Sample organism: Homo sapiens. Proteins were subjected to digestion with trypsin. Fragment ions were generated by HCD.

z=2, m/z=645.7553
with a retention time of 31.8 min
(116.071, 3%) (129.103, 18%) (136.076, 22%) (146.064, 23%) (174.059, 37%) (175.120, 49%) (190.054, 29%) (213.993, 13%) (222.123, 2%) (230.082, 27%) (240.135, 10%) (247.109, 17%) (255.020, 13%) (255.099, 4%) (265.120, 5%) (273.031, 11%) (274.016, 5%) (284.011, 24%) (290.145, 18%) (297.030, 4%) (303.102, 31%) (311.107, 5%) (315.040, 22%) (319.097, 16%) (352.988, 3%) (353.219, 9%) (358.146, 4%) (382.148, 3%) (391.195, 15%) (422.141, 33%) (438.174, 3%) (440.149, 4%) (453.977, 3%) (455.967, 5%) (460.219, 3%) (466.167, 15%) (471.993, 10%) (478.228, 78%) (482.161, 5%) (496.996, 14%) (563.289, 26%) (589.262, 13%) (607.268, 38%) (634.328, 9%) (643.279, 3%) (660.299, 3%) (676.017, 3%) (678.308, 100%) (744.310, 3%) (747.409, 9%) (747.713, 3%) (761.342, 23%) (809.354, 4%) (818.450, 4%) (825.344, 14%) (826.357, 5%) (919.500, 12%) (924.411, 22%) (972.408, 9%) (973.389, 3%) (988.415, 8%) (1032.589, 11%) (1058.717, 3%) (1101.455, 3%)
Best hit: [Acetyl]-M[Oxidation]EYMAESTDR, probability 0.65; [Acetyl]-MEYM[Oxidation]AESTDR, probability 0.35
Protein's organism: Homo sapiens | Observed mass: 1289.496 Da
Annotated peaks, assuming the first:
- 136.08: immonium Y
- 175.12: y1
- 190.05: b1
- 255.10: b2-CH4SO
- 290.15: y2
- 319.10: b2
- 391.20: y3
- 460.22: y4-H2O
- 478.23: y4
- 482.16: b3
- 589.26: y5-H2O
- 607.27: y5
- 660.30: y6-H2O
- 678.31: y6
- 809.35: y7
- 972.41: y8
- 1101.46: y9